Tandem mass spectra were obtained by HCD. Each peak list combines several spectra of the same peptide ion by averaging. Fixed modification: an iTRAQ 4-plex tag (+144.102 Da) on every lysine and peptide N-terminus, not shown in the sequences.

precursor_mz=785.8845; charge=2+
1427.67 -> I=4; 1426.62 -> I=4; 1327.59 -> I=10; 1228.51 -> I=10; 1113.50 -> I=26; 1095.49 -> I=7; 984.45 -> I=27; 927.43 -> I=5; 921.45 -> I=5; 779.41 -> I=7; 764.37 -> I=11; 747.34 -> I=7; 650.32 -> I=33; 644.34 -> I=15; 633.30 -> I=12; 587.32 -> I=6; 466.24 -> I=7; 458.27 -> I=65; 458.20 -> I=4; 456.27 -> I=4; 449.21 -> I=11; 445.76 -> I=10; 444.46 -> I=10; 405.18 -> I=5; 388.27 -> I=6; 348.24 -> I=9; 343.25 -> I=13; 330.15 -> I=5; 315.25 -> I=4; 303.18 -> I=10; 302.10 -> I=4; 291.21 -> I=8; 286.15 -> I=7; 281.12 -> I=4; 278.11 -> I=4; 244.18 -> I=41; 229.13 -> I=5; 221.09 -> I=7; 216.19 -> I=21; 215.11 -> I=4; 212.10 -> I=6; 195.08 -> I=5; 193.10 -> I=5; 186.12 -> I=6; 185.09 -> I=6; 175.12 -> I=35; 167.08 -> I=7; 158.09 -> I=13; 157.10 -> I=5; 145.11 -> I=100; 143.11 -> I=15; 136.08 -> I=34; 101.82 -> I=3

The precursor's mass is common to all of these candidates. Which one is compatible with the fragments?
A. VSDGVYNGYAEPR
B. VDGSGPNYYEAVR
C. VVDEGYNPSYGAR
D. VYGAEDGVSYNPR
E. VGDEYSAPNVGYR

C. Compare the matched b and y ions: 3 for A, 3 for B, 16 for C, 3 for D and 3 for E.

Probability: 99%
What each peak is: 136.08 = immonium Y; 145.11 = cleaved tag; 157.10 = int(PS-CO); 158.09 = y1-NH3; 167.08 = int(PS-H2O); 175.12 = y1; 185.09 = int(PS); 193.10 = int(GY-CO); 212.10 = int(NP); 215.11 = int(VD); 221.09 = int(GY); 229.13 = y2-NH3; 244.18 = b1; 278.11 = int(YN); 286.15 = y3-NH3; 302.10 = int(DEG); 303.18 = y3; 315.25 = a2; 343.25 = b2; 405.18 = int(PSYG); 449.21 = y4-NH3; 458.27 = b3; 466.24 = y4; 587.32 = b4; 633.30 = y6-NH3; 644.34 = b5; 650.32 = y6; 747.34 = y7-NH3; 764.37 = y7; 921.45 = b7; 927.43 = y8; 984.45 = y9; 1095.49 = y10-H2O; 1113.50 = y10; 1228.51 = y11; 1327.59 = y12